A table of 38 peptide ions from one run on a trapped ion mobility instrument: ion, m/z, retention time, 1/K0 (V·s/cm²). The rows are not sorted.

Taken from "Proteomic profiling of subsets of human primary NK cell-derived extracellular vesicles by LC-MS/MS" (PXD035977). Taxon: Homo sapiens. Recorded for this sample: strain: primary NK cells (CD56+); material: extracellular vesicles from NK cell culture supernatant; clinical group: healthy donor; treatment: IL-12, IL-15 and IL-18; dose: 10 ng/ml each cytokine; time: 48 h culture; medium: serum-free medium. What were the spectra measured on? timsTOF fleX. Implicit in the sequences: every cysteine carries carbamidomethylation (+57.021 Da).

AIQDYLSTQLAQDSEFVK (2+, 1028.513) RT 44.1 min; 1/K0 = 1.197
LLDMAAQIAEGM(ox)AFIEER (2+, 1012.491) RT 49.6 min; 1/K0 = 1.173
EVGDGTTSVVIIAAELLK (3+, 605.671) RT 58.6 min; 1/K0 = 0.923
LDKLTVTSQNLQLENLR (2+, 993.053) RT 29.4 min; 1/K0 = 1.185
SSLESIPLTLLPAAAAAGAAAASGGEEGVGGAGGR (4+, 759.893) RT 56.2 min; 1/K0 = 1.065
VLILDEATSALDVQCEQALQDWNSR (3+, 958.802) RT 53.8 min; 1/K0 = 1.051
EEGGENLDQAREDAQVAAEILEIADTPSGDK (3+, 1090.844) RT 51.1 min; 1/K0 = 1.075
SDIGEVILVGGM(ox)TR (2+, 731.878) RT 30.9 min; 1/K0 = 1.072
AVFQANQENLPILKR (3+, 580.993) RT 27.0 min; 1/K0 = 0.862
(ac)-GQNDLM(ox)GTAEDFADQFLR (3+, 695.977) RT 56.2 min; 1/K0 = 0.962
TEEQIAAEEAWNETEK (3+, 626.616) RT 24.6 min; 1/K0 = 0.894
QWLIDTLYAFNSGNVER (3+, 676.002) RT 53.1 min; 1/K0 = 0.956
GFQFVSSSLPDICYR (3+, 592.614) RT 41.6 min; 1/K0 = 0.861
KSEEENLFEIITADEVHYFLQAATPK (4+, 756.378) RT 60.1 min; 1/K0 = 0.962
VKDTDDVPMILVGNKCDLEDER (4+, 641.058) RT 28.3 min; 1/K0 = 0.920
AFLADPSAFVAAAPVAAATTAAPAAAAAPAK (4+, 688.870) RT 49.5 min; 1/K0 = 1.026
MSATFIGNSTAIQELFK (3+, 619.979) RT 49.2 min; 1/K0 = 0.897
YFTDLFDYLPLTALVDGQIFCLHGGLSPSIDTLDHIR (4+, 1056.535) RT 65.2 min; 1/K0 = 1.176
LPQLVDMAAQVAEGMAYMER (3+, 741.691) RT 60.4 min; 1/K0 = 1.025
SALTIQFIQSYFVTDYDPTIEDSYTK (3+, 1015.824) RT 57.8 min; 1/K0 = 1.068
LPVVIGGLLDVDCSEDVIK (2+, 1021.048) RT 53.0 min; 1/K0 = 1.215
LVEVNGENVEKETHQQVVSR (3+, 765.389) RT 16.9 min; 1/K0 = 0.989
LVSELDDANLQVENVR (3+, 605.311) RT 30.2 min; 1/K0 = 0.902
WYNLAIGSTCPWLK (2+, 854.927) RT 44.6 min; 1/K0 = 1.090
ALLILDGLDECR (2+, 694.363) RT 41.2 min; 1/K0 = 1.008
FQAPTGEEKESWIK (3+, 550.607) RT 20.5 min; 1/K0 = 0.854
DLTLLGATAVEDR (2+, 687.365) RT 35.6 min; 1/K0 = 0.998
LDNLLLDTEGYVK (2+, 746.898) RT 38.4 min; 1/K0 = 1.035
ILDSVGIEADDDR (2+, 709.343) RT 24.1 min; 1/K0 = 0.985
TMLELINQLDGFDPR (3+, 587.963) RT 54.1 min; 1/K0 = 0.887
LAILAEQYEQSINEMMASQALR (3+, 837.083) RT 53.7 min; 1/K0 = 1.078
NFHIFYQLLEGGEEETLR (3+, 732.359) RT 46.9 min; 1/K0 = 0.980
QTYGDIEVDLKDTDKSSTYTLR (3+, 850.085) RT 27.3 min; 1/K0 = 1.004
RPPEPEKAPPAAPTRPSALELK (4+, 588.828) RT 15.9 min; 1/K0 = 0.925
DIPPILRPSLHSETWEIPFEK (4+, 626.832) RT 46.1 min; 1/K0 = 0.924
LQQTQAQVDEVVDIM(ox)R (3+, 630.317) RT 25.9 min; 1/K0 = 0.899
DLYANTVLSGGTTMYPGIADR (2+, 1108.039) RT 42.0 min; 1/K0 = 1.255
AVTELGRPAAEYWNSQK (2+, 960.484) RT 22.1 min; 1/K0 = 1.144